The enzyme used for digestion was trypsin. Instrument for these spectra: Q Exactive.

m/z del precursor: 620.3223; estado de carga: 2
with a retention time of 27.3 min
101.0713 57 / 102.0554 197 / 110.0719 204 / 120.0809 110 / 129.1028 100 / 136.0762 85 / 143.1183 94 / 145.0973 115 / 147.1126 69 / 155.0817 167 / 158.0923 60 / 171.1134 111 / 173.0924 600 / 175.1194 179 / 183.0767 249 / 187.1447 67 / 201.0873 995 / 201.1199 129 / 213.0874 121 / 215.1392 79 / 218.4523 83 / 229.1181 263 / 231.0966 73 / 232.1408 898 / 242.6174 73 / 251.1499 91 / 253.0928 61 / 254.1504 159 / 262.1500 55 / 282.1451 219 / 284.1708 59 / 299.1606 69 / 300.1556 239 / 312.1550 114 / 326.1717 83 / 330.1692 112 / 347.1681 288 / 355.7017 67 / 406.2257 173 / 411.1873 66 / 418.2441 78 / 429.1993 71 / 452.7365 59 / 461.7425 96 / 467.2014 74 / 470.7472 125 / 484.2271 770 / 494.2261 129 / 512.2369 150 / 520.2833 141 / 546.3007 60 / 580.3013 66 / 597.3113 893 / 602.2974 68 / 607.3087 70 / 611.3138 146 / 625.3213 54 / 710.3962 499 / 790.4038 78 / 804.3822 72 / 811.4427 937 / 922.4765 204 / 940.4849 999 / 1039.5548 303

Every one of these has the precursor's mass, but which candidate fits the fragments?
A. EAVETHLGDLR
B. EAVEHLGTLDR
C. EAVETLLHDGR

Best fit: C
Number of matched b and y ions: 12 for A, 10 for B and 17 for C.

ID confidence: 99%
Annotation: [(102.0554, "a_1+"), (110.0719, "imm(H)"), (143.1183, "int(AV-CO)"), (158.0923, "y_1-NH3+"), (171.1134, "int(AV)"), (173.0924, "a_2+"), (175.1194, "y_1+"), (183.0767, "b_2-H2O+"), (187.1447, "int(TL-CO)"), (201.0873, "b_2+"), (213.0874, "int(ET-H2O)"), (215.1392, "int(TL)"), (229.1181, "int(VE)"), (231.0966, "int(ET)"), (232.1408, "y_2+"), (251.1499, "int(LH)"), (253.0928, "int(HD)"), (282.1451, "b_3-H2O+"), (299.1606, "y_5++"), (300.1556, "b_3+"), (312.1550, "int(VET-H2O)"), (330.1692, "int(VET)"), (347.1681, "y_3+"), (355.7017, "y_6++"), (406.2257, "y_7++"), (411.1873, "b_4-H2O+"), (429.1993, "b_4+"), (461.7425, "y_8-H2O++"), (467.2014, "y_4-NH3+"), (470.7472, "y_8++"), (484.2271, "y_4+"), (512.2369, "b_5-H2O+"), (520.2833, "y_9++"), (597.3113, "y_5+"), (611.3138, "prec-H2O++"), (625.3213, "b_6-H2O+"), (710.3962, "y_6+"), (811.4427, "y_7+"), (922.4765, "y_8-H2O+"), (940.4849, "y_8+"), (1039.5548, "y_9+")]